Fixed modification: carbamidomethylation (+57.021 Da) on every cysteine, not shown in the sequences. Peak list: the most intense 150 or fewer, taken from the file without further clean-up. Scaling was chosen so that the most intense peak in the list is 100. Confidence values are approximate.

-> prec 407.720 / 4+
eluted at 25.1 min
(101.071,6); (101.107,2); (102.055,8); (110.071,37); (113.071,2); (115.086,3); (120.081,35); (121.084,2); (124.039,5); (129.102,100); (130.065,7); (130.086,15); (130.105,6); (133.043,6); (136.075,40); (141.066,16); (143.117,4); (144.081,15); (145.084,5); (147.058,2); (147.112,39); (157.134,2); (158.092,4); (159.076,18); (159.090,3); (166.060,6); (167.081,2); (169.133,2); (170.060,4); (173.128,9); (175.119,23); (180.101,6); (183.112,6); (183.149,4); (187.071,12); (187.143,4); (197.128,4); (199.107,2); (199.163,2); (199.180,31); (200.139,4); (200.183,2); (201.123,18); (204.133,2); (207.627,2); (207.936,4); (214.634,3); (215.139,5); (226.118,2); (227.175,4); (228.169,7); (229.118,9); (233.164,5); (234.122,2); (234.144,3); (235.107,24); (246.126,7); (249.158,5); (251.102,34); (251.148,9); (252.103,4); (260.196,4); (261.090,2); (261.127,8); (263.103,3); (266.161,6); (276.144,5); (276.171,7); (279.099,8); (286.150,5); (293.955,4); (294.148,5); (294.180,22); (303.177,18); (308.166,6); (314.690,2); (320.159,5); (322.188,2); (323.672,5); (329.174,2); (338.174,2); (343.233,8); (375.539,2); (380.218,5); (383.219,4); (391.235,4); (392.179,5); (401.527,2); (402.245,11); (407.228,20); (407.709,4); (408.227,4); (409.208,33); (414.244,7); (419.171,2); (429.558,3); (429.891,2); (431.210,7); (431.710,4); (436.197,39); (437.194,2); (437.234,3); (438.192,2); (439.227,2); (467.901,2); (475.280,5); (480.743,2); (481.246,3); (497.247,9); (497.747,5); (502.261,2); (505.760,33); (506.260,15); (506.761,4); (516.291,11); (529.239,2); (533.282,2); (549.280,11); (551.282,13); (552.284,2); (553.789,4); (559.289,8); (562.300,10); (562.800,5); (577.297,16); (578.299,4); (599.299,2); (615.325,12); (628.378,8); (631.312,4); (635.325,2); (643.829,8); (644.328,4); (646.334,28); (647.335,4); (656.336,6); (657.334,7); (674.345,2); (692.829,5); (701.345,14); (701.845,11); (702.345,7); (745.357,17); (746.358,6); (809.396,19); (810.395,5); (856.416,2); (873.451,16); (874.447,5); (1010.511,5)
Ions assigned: y1 +R 175.119; y2 +Q 303.177; y3 +V 402.245; y4 +N 516.291; y5 +D 631.312; y6 +N 745.357; y7 +K 873.451; y7++ 437.234; y8 +H 1010.511; y8++ 505.760; y9++ +I 562.300; y10++ +Y 643.829; y10+++ 429.558; y11++ +D 701.345; y11+++ 467.901; b2 +LI 227.175; y1-NH3 158.092; y2-NH3 286.150; y7-NH3 856.416; y8-NH3++ 497.247; y9-NH3++ 553.789; y10-NH3++ 635.325; y11-NH3++ 692.829; a2 199.180; int IDY 392.179; int DYIH 529.239; imm. Q 101.071; imm. K 101.107; imm. H 110.071; imm. Y 136.075; a2 isotope 200.183; y10+++ isotope 429.891; y8-NH3++ isotope 497.747; y8++ isotope 506.260; y8++ 2nd isotope 506.761; y9++ isotope 562.800; y10++ isotope 644.328; y11++ isotope 701.845; y11++ 2nd isotope 702.345; y6 isotope 746.358; y7 isotope 874.447
Proposed sequence: LIDYIHKNDNVQR (prob. 0.99)
Calculated monoisotopic mass: 1626.8478 Da; Bond coverage: 11 of 12; Species: Homo sapiens

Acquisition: The sample was prepared from Homo sapiens. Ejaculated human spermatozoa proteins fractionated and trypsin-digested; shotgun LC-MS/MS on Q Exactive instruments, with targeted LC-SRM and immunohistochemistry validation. Sample details: material: ejaculated spermatozoa. Protein digestion was performed with trypsin. Fragmentation was carried out by HCD.